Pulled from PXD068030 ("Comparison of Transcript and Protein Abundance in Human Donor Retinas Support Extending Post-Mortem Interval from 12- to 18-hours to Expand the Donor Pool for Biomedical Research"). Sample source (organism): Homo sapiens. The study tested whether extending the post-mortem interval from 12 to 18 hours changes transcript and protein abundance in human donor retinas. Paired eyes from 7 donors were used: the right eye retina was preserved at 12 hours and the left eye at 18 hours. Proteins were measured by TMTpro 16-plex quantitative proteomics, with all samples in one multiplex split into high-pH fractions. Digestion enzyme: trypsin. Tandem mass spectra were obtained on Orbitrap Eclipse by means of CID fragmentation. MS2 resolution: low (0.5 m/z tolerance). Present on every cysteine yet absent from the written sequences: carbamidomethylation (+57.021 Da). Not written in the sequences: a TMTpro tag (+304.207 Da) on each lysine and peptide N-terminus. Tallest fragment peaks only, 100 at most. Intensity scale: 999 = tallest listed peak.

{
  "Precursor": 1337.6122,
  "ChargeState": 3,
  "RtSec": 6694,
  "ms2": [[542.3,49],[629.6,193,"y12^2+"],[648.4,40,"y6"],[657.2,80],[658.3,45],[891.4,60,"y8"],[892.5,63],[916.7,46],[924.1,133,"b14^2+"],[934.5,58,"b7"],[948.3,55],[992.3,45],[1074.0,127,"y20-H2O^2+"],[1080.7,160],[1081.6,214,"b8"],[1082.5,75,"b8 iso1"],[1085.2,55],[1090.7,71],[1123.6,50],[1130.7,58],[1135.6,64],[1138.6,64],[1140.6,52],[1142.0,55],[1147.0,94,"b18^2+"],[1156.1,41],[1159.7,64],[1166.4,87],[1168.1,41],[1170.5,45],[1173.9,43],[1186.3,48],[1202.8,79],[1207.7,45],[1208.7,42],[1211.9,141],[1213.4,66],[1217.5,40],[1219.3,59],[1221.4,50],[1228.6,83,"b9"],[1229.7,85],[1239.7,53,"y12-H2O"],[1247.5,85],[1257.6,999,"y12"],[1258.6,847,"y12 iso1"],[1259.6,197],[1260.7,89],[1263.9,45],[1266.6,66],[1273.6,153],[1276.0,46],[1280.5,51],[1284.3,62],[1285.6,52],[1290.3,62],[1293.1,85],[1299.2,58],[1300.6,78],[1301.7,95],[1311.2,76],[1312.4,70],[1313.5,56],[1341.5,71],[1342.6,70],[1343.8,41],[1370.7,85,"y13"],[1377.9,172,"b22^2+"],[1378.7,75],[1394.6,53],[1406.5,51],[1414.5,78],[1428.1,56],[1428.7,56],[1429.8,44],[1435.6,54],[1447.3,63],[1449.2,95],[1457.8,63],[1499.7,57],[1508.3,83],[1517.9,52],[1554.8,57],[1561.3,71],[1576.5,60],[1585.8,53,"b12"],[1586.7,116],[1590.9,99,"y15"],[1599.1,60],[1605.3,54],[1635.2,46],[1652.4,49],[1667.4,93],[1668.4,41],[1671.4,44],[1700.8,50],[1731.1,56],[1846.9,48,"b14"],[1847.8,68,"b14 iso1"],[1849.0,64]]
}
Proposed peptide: AAGDDEAM[Oxidation]FIDENFCTALEYGLPPTAGWGMGIDR - fairly high
Monoisotopic mass: 4009.8133 Da | Mass error: +0.4 ppm | Intensity explained: 40% | Cleavages seen: 11 of 33 | Protein match: Lysine--tRNA ligase (KARS1, Q15046) | Location: 520-553 | Taxon: Homo sapiens